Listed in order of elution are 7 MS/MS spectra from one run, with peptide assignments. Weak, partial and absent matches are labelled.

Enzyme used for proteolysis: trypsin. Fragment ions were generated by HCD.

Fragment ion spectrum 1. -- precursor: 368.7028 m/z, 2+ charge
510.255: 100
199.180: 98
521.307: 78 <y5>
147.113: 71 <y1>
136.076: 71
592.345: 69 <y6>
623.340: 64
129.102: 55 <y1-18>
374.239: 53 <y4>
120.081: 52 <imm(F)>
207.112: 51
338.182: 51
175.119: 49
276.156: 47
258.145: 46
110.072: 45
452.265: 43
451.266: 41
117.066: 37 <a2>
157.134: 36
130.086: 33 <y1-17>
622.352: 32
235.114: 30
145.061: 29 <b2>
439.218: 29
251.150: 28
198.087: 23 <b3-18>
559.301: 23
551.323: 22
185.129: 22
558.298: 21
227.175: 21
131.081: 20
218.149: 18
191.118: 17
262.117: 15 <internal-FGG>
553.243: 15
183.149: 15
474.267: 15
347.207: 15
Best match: GSAFGGIK
Chance of being right: 85%

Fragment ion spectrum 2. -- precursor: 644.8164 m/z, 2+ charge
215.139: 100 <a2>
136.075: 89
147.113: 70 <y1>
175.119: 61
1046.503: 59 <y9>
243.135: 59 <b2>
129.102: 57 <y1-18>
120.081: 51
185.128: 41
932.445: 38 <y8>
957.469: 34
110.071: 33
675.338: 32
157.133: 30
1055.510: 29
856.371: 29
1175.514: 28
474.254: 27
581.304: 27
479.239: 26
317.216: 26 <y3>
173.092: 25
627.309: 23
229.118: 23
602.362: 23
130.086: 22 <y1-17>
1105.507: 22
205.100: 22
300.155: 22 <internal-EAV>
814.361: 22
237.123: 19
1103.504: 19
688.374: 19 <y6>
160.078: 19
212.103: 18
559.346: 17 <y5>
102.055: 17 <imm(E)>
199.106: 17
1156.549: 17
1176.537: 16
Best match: IENDEELEAVK
Chance of being right: 90%

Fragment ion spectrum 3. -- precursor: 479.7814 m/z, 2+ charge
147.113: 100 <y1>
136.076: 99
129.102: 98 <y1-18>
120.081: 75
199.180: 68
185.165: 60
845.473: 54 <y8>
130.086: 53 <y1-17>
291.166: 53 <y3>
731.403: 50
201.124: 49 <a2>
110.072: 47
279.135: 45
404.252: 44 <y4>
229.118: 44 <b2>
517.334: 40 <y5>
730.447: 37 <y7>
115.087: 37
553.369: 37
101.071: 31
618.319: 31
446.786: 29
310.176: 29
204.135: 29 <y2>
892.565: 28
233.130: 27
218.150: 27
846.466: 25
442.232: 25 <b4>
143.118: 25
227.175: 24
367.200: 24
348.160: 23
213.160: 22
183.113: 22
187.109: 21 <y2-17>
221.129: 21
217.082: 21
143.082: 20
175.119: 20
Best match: IDNVIISGK
Chance of being right: 98%

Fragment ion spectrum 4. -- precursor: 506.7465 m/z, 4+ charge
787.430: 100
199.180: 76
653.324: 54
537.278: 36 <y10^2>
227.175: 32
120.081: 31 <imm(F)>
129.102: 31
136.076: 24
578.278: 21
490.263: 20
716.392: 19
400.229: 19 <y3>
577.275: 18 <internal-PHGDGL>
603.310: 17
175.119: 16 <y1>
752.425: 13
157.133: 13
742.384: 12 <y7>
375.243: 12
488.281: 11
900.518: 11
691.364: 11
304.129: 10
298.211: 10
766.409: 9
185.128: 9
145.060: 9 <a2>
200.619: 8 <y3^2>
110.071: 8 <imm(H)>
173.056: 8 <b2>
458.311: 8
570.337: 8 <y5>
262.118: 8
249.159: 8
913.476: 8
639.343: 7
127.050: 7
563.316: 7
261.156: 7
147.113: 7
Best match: DGNEFM(ox)LKPPHGDGLPQR
Chance of being right: 90%

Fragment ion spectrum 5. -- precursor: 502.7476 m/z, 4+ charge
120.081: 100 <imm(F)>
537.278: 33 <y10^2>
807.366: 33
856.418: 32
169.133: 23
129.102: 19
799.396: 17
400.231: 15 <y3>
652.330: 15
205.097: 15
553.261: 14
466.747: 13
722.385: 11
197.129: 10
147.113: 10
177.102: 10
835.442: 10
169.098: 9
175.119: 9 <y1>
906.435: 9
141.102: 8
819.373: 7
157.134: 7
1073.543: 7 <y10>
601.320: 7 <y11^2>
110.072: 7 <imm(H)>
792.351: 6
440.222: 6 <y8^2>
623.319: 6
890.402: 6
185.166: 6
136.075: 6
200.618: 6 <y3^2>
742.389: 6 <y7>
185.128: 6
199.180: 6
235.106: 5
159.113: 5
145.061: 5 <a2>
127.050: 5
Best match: DGNEFMLKPPHGDGLPQR
Chance of being right: 90%

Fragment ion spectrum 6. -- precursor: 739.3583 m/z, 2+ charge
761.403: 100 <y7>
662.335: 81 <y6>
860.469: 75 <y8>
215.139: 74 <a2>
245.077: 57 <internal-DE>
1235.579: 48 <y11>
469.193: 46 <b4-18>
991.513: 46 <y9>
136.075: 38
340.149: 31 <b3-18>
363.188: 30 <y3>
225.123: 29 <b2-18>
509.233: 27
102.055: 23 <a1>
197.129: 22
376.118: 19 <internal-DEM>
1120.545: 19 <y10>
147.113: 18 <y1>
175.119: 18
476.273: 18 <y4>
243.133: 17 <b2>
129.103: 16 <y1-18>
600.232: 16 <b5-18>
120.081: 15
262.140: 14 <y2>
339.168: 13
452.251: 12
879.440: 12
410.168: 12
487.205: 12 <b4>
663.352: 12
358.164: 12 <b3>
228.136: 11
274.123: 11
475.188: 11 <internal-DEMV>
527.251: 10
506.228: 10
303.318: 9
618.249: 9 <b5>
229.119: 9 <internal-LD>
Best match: ELDEMVVGEITDK
Chance of being right: 99%

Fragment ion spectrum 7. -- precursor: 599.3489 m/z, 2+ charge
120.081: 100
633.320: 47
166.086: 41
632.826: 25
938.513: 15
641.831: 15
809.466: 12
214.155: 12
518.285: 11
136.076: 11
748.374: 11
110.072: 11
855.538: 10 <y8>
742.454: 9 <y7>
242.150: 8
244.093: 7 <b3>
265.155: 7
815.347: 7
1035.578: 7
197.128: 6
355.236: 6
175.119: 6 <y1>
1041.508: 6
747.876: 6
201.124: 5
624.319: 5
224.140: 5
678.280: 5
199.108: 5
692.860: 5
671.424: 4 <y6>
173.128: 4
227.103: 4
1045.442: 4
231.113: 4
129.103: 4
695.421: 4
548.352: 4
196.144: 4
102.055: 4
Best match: DAGVIAGLNVLR
Chance of being right: 70%